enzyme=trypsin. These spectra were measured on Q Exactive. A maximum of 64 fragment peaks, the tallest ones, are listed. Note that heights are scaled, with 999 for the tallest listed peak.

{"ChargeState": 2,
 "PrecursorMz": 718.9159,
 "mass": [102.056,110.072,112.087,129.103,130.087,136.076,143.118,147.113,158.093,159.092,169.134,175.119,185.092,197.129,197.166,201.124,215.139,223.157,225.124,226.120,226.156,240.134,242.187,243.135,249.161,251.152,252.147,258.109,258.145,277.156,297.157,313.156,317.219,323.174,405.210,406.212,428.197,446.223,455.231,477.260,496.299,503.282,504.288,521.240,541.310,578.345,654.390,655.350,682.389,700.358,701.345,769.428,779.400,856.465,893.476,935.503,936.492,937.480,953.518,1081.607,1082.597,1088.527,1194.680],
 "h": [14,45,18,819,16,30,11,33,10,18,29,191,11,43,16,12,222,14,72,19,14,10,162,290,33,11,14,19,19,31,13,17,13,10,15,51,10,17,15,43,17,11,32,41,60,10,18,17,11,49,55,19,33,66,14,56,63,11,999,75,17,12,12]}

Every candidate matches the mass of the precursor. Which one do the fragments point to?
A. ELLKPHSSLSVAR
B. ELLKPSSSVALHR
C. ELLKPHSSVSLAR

Choice B, ELLKPSSSVALHR.

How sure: 99%
Peak identities: 953.518 y9; 243.135 b2; 215.139 a2; 175.119 y1; 242.187 internal-LK; 1081.607 y10; 225.124 b2-H2O; 856.465 y8; 936.492 y9-NH3; 541.310 y10²⁺; 935.503 y9-H2O; 110.072 Imm-H; 477.260 y9²⁺; 258.145 internal-SVA; 769.428 y7; 654.390 y12²⁺; 112.087 Imm-R-NH3; 496.299 y4; 226.156 internal-KP; 223.157 internal-LH-CO; 102.056 a1; 1194.680 y11; 251.152 internal-LH; 185.092 internal-PS; 682.389 y6; 578.345 y5-NH3; 158.093 y1-NH3; 240.134 internal-SVA-H2O